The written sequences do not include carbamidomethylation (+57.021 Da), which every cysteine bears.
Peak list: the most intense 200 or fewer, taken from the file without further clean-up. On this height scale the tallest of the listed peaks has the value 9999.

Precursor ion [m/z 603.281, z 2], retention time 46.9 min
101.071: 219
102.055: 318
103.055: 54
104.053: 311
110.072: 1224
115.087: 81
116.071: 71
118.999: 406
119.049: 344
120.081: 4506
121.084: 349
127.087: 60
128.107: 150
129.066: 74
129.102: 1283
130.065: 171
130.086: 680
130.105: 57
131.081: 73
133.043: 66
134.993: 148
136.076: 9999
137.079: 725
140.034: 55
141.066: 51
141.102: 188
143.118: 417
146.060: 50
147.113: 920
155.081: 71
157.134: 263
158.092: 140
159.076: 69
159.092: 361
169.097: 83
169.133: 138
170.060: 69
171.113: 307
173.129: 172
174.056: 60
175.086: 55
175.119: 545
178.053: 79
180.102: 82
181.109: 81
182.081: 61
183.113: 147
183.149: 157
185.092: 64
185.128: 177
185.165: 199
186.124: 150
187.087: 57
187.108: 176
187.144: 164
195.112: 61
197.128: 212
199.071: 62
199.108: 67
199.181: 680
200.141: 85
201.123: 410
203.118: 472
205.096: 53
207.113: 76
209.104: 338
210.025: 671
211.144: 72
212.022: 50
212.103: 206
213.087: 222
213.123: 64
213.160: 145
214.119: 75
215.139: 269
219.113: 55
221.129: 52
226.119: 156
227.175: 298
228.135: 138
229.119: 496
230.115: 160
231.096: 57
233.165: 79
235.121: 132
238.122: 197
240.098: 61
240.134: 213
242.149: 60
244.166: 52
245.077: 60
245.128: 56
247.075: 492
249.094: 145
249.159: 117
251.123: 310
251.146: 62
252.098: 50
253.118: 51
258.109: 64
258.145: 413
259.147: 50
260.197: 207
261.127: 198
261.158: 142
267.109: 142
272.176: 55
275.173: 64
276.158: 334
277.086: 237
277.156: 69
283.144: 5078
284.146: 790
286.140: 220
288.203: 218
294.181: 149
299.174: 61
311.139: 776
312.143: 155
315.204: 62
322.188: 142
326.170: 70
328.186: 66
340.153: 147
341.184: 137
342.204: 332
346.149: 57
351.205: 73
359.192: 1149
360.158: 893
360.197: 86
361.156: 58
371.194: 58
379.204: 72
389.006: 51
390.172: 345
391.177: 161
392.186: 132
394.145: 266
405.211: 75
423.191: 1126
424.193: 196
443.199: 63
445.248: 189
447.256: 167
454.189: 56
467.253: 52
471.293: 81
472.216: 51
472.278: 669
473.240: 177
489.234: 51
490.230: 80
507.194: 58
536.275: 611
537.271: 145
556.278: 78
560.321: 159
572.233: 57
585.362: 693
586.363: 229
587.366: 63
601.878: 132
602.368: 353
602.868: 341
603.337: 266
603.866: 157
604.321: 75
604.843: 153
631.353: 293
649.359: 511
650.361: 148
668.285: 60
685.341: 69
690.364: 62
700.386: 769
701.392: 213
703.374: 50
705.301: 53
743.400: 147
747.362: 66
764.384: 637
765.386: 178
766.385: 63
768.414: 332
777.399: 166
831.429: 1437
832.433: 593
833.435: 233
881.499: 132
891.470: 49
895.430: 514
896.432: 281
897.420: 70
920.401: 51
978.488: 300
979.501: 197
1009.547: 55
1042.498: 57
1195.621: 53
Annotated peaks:
136.076	Y immonium
283.144	a2
120.081	F immonium
831.429	y7-64
129.102	y1-18
359.192	y3-64
423.191	y3
147.113	y1
360.158	MDL internal
284.146	a2 isotope
311.139	b2
700.386	y6-64
137.079	Y immonium isotope
585.362	y5-64
199.181	LL-28 internal
130.086	y1-17
472.278	y4-64
764.384	y6
536.275	y4
832.433	y7-64 isotope
895.430	y7
649.359	y5
229.119	DL internal
247.075	MD internal
258.145	y2-18
201.123	DL-28 internal
121.084	F immonium isotope
390.172	LM[Oxidation]E internal
276.158	y2
342.204	DLL internal
102.055	E immonium
104.053	M immonium
227.175	LL internal
631.353	y5-18
896.432	y7 isotope
394.145	FMD internal
277.086	M[Oxidation]E internal
833.435	y7-64 2nd isotope
586.363	y5-64 isotope
701.392	y6-64 isotope
261.127	LM[Oxidation] internal
424.193	y3 isotope
765.386	y6 isotope
473.240	MDLL internal
391.177	LM[Oxidation]E internal isotope
312.143	b2 isotope
650.361	y5 isotope
360.197	y3-64 isotope
747.362	y6-17
587.366	y5-64 2nd isotope
766.385	y6 2nd isotope
1042.498	y8
130.105	y1-18 isotope
259.147	y2-18 isotope
Candidates, best first:
1. YFMDLLM[Oxidation]EK, 0.99
Formula: C55H84N10O16S2
Observed mass: 1204.547 Da
Stretches of unproven order: none

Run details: This one is from Homo sapiens. Sample conditions: material: ejaculated spermatozoa. Proteolysis: trypsin. Fragmentation by HCD.